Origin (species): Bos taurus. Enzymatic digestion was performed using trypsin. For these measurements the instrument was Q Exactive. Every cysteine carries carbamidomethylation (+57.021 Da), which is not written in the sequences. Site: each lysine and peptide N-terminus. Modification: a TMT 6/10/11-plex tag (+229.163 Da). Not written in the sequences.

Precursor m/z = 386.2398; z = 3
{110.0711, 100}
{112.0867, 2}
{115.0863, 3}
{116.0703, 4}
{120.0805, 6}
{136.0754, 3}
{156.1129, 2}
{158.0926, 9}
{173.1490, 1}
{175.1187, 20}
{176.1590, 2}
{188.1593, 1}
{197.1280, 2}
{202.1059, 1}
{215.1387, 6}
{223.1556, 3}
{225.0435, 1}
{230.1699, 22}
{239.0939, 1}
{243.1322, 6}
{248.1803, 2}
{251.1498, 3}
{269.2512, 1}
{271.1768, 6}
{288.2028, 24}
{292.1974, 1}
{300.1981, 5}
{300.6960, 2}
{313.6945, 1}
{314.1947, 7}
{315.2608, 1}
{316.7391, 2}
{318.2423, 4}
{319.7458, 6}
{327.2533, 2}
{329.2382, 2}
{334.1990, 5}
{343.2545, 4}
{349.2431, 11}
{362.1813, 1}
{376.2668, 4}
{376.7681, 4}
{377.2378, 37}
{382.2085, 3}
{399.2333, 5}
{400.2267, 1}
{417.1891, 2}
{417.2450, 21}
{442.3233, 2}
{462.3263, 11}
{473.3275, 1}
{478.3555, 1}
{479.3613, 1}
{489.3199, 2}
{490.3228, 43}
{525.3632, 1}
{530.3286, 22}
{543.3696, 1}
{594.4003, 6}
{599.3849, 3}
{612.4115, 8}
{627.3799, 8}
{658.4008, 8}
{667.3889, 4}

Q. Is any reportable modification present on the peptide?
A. No modification to report.

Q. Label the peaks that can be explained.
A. 175.1187 = y1, 288.2028 = y2, 417.2450 = y3, 530.3286 = y4, 667.3889 = y5, 334.1990 = y5++, 377.2378 = b1, 490.3228 = b2, 627.3799 = b3, 314.1947 = b3++, 158.0926 = y1-NH3, 271.1768 = y2-NH3, 399.2333 = y3-H2O, 349.2431 = a1, 462.3263 = a2, 599.3849 = a3, 215.1387 = IE-CO internal, 223.1556 = LH-CO internal, 243.1322 = IE internal, 251.1498 = LH internal, 110.0711 = immonium H, 112.0867 = immonium R-NH3, 120.0805 = immonium F, 230.1699 = whole tag

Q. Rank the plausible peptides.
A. FLHIELR
Chance of being right: 99%
Also possible: none

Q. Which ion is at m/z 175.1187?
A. Peak at m/z 175.1187, assigned y1: the last residue (R), charge 1+.

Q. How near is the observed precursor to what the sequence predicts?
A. Referenced to the computed m/z of 386.2395, the error is +0.7 ppm.

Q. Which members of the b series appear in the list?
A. b1, b2 and b3.